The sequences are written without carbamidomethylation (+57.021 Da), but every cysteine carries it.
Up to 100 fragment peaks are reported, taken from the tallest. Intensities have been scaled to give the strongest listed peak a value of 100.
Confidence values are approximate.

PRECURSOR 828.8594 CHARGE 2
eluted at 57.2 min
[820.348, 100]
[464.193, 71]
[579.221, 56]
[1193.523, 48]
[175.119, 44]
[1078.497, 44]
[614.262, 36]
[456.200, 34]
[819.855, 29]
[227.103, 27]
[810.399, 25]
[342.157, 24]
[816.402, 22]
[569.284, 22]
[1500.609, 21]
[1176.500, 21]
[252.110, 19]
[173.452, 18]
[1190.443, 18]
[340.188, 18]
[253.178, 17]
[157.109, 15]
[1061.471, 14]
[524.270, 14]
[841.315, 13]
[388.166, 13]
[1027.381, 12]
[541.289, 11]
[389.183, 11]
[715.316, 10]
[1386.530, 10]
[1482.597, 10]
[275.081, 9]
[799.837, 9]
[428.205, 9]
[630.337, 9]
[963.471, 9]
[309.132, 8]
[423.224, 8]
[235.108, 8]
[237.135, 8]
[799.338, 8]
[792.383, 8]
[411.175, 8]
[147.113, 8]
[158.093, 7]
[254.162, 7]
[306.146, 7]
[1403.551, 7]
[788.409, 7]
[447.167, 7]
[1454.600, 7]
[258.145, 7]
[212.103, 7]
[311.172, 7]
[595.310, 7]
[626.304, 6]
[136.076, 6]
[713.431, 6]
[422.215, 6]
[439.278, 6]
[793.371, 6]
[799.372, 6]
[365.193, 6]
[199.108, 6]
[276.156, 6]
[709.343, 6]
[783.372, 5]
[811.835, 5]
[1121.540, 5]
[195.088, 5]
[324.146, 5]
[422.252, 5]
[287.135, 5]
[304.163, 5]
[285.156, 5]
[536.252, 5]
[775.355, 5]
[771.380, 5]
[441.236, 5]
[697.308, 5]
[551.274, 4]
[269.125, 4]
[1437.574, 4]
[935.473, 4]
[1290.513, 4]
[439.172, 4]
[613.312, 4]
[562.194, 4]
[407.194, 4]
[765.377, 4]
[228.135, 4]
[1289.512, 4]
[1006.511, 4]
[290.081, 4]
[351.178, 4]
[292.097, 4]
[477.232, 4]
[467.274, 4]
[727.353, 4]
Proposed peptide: RPNVYGEFDDCER (99%)
Molecular formula: C69H101N21O25S
Calculated mass: 1655.6998 Da
Mass error: +2.7 ppm
Protein's organism: Fusobacterium nucleatum
Precursor neutral mass: 1655.704 Da
Order not fixed by the main ion series: G6-E7
Assigned peaks: 175.119 y1 | 304.163 y2 | 464.193 y3 | 579.221 y4 | 841.315 y6 | 1027.381 y8 | 1190.443 y9 | 1289.512 y10 | 1403.551 y11 | 1500.609 y12 | 254.162 b2 | 467.274 b4 | 630.337 b5 | 816.402 b7 | 963.471 b8 | 1078.497 b9 | 1193.523 b10 | 1482.597 b12 | 157.109 y1-18 | 158.093 y1-17 | 287.135 y2-17 | 447.167 y3-17 | 562.194 y4-17 | 1386.530 y11-17 | 237.135 b2-17 | 351.178 b3-17 | 613.312 b5-17 | 799.372 b7-17 | 1061.471 b9-17 | 1176.500 b10-17 | 439.278 a4 | 788.409 a7 | 935.473 a8 | 1454.600 a12 | 819.855 parent-18(2+) | 820.348 parent-17(2+) | 212.103 PN internal | 290.081 CE internal | 311.172 PNV internal | 136.076 Y immonium | 1290.513 y10 M+1

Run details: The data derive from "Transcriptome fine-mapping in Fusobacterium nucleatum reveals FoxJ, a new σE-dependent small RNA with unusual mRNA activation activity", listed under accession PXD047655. Derived from Fusobacterium nucleatum subsp. nucleatum ATCC 23726. Sample details: strain: ATCC 23726; material: cells; genome: NZ_CP028109.1. Peptides were generated by digestion with trypsin. Setup: Orbitrap Fusion, HCD.